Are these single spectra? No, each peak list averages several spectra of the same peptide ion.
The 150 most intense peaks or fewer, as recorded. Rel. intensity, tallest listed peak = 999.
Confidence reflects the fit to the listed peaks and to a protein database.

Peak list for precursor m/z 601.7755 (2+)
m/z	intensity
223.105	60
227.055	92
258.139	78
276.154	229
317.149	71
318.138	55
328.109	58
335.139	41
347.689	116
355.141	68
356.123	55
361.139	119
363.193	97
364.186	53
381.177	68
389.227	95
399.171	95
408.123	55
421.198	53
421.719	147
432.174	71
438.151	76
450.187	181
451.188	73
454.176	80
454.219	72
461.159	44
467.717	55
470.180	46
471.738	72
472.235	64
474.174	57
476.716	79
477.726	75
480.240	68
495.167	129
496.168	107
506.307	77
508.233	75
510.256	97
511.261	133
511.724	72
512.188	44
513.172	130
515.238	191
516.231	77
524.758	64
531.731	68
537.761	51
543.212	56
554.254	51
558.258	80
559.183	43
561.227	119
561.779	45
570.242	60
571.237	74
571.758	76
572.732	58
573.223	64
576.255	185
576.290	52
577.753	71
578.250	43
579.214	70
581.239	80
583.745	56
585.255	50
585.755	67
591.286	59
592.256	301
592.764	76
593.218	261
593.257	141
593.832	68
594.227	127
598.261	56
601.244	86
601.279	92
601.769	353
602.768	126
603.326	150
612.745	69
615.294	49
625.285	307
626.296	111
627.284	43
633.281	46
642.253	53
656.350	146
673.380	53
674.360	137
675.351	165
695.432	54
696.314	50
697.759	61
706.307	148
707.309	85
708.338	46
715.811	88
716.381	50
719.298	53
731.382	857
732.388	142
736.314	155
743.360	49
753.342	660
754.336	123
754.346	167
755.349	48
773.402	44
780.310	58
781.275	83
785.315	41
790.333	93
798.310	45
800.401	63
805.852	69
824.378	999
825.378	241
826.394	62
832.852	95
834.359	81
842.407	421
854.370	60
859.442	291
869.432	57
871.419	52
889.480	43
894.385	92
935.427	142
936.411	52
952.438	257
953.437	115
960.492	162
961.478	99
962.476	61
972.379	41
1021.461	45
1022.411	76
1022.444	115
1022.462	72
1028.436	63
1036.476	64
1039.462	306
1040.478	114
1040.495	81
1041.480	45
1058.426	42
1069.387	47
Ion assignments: 223.105 = a2, 361.139 = b3-H2O, 363.193 = y3, 432.174 = b4-H2O, 450.187 = b4, 451.188 = b4 isotope, 467.717 = y8-H2O++, 476.716 = y8++, 510.256 = y4, 511.724 = y9-NH3++, 561.227 = b5-NH3, 601.769 = parent++, 625.285 = y5, 626.296 = y5 isotope, 736.314 = y6-NH3, 753.342 = y6, 754.336 = y6 isotope, 754.346 = y6 isotope, 755.349 = y6 2nd isotope, 824.378 = y7, 825.378 = y7 isotope, 826.394 = y7 2nd isotope, 935.427 = y8-NH3, 952.438 = y8, 953.437 = y8 isotope, 1021.461 = y9-H2O, 1022.462 = y9-NH3, 1028.436 = b9, 1039.462 = y9, 1040.478 = y9 isotope, 1041.480 = y9 2nd isotope
Best hit: YSQAQDFSTR
Confidence: 0.99
Mods: none
Monoisotopic mass: 1201.5364 Da
Matched intensity: 33%
Backbone bonds with an ion: 8 of 9
Stretches of unproven order: S8-T9

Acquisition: Organism of origin: Zea mays. MS2 fragmentation method: CID.